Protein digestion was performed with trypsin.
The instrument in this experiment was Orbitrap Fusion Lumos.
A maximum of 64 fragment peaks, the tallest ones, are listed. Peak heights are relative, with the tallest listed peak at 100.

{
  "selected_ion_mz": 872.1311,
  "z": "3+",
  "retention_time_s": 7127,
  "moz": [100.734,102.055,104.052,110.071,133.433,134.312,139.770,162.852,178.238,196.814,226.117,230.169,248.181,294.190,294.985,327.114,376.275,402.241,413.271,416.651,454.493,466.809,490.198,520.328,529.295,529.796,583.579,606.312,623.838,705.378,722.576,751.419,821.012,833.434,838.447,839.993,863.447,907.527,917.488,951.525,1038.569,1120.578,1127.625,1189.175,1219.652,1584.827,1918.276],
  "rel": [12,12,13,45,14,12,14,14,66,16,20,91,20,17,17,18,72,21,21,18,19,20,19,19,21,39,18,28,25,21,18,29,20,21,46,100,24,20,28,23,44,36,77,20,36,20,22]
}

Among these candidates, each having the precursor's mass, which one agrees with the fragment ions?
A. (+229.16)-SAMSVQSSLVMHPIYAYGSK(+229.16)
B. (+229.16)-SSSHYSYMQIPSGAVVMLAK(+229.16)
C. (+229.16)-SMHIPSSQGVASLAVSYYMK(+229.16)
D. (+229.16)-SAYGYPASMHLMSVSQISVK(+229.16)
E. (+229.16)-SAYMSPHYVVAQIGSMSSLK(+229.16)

A fits best.

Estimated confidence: 0.99
Fragment matches: whole tag at 230.169 | y8+ at 1127.625 | y1+ at 376.275 | H immonium at 110.071 | b9+ at 1120.578 | b10+ at 1219.652 | y6+ at 917.488 | b4+ at 606.312 | y9-H2O++ at 623.838 | b6+ at 833.434 | b5+ at 705.378 | y3+ at 520.328 | M immonium at 104.052